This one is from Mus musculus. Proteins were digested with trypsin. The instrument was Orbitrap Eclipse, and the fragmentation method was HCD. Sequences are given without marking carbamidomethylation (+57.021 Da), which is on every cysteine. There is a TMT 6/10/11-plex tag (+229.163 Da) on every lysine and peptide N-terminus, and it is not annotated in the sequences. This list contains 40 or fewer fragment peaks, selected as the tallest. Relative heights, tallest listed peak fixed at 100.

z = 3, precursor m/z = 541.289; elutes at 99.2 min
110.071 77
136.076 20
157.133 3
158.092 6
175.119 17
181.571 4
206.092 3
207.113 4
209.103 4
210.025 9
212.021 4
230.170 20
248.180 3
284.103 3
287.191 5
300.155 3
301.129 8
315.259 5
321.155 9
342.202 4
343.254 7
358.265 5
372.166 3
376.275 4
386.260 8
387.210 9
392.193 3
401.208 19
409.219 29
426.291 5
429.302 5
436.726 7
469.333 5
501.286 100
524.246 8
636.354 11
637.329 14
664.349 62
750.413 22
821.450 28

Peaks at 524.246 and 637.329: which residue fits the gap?
Spacing 113.083 -> leucine or isoleucine (L/I), residue mass 113.084.

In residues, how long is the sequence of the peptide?
Its length is 12 residues.

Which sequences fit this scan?
- GVDYHALLDAYR	confident, 99%

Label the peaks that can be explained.
  175.12 y1+
  409.22 y3+
  524.25 y4+
  637.33 y5+
  750.41 y6+
  821.45 y7+
  287.19 b1+
  386.26 b2+
  501.29 b3+
  664.35 b4+
  401.21 b5++
  436.73 b6++
  158.09 y1-NH3+
  321.16 y2-NH3+
  392.19 y3-NH3+
  358.27 a2+
  636.35 a4+
  209.10 int HA
  300.16 int LDA
  301.13 int YH
  342.20 int LLD
  372.17 int YHA
  110.07 Imm-H
  136.08 Imm-Y
  230.17 cleaved tag